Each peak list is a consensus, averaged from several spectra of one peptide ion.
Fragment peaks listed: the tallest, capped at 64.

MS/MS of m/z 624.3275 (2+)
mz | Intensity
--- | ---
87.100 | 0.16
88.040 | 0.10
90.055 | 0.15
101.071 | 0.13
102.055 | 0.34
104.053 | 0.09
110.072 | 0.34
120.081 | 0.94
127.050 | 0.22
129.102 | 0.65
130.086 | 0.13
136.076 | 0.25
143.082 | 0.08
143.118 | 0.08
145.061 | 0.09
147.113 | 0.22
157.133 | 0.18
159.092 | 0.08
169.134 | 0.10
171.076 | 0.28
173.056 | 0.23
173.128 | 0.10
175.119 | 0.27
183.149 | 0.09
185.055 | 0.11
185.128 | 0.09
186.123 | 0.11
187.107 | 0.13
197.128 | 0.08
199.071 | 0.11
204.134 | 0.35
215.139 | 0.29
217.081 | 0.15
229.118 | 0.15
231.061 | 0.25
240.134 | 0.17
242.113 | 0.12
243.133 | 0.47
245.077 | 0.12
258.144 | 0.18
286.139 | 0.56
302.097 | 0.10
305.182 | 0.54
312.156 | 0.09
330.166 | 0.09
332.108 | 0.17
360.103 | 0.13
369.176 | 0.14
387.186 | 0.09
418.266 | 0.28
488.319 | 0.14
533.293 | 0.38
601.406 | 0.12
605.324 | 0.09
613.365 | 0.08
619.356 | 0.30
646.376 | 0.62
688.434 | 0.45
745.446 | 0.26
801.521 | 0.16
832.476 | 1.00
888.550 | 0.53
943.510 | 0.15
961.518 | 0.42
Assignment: DN(deam)ESLSLSILR
Match confidence: 99%
Modifications: deamidation on N2
Molecular formula: C52H90N14O21
Monoisotopic mass: 1246.6405 Da
Bonds covered: 7 of 10
Order not fixed by the main ion series: D1-N2, S8-L10
Interpreted peaks: 88.040 -> a1+; 102.055 -> immonium E; 175.119 -> y1+; 231.061 -> b2+; 332.108 -> a3+; 360.103 -> b3+; 488.319 -> y4+; 601.406 -> y5+; 688.434 -> y6+; 801.521 -> y7+; 888.550 -> y8+

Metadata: The sample comes from Escherichia coli. Dissociation method: HCD.